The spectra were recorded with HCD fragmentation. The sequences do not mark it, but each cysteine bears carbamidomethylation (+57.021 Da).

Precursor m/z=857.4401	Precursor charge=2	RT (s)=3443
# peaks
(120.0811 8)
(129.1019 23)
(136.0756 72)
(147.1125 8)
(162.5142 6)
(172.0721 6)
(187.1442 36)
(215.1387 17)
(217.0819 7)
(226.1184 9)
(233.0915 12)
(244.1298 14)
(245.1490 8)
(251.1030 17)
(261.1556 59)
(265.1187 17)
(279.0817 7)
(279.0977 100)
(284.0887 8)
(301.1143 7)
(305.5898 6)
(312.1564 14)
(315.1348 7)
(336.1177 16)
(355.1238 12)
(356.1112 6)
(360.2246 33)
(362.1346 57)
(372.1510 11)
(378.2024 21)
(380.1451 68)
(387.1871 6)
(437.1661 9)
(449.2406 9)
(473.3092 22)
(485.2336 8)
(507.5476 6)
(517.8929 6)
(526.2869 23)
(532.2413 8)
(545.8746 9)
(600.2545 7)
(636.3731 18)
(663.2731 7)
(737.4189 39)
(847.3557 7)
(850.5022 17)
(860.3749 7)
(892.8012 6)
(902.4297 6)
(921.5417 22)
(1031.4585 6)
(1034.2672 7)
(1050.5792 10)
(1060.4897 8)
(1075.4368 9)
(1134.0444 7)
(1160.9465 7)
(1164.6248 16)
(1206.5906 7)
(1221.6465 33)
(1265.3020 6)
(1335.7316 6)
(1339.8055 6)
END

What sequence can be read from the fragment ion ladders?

The 2+ precursor at m/z 857.4401 corresponds to a neutral mass of 1712.866 Da.

From a start of water plus a proton (19.018), the y ions read from the C-terminal end:
y1 147.1125: +128.0947 = K
y2 261.1556: +114.0431 = N
y3 360.2246: +99.0690 = V
y4 473.3092: +113.0846 = L/I
y5 636.3731: +163.0639 = Y
y6 737.4189: +101.0458 = T
y7 850.5022: +113.0833 = L/I
y8 921.5417: +71.0395 = A
y9 1050.5792: +129.0375 = E
y10 1164.6248: +114.0456 = N
y11 1221.6465: +57.0217 = G
From the last y ion up to MH+: 492.23 = a gap, left open

With a proton (1.007) as the starting point, the b ladder from the N-terminus reads:
b2 279.0977: +278.0904 = maybe D + Y, or F + M, or M + M(+15.99); order not shown
b3 380.1451: +101.0474 = T

The complement of y 1221.6465 lies 113.09 from b 380.1451: L/I

So far the sequence reads <278.0904>TLGNEALTYLVNK, with masses in place of the unread parts. Each L may be isoleucine.

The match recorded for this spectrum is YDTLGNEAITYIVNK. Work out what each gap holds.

278.0904 = YD (calculated 278.090)
Calculated mass 1712.862 Da; observed 1712.866 Da.

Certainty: 99%
Fragment ions:
279.0977 b2+
136.0756 imm(Y)
380.1451 b3+
261.1556 y2+
362.1346 b3-H2O+
737.4189 y6+
187.1442 int TL-CO
1221.6465 y11+
360.2246 y3+
129.1019 y1-H2O+
473.3092 y4+
921.5417 y8+
378.2024 int ITY
636.3731 y5+
251.1030 a2+
215.1387 int TL
850.5022 y7+
265.1187 int TY
1164.6248 y10+
244.1298 y2-NH3+
372.1510 int GNEA
1050.5792 y9+
449.2406 int AITY
1060.4897 b10-H2O+
147.1125 y1+
532.2413 b5-H2O+
301.1143 int GNE
217.0819 int DT
387.1871 int DTLG
172.0721 int GN